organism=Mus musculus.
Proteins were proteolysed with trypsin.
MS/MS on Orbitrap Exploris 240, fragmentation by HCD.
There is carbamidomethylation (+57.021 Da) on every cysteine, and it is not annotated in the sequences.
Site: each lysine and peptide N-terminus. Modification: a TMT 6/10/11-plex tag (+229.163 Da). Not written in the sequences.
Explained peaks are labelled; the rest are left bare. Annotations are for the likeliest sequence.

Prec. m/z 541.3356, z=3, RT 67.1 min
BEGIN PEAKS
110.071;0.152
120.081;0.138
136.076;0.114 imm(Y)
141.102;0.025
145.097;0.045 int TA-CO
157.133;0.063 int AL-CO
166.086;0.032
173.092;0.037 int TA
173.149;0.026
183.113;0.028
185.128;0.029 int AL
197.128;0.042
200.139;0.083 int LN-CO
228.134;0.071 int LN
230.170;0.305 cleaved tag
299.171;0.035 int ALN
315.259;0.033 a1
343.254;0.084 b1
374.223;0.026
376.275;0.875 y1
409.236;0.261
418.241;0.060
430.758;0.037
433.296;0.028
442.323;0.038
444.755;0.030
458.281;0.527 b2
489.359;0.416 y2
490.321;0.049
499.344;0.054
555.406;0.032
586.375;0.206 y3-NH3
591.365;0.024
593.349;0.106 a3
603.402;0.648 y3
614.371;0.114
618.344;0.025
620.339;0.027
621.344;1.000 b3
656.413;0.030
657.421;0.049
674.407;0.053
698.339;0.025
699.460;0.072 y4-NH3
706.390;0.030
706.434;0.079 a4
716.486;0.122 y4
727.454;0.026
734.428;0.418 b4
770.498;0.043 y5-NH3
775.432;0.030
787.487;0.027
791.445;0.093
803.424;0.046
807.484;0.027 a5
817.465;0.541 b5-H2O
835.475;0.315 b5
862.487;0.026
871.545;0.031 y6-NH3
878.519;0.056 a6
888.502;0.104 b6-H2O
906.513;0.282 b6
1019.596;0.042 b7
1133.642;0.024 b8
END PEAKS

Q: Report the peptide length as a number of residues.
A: It has 10 residues.

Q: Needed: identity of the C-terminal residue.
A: K, that is, lysine.

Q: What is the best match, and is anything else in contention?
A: LDYITALNIK
Chance of being right: 0.99

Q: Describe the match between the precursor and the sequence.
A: theoretical_mz=541.3358; error=-0.4 ppm.

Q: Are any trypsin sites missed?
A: Count: 0.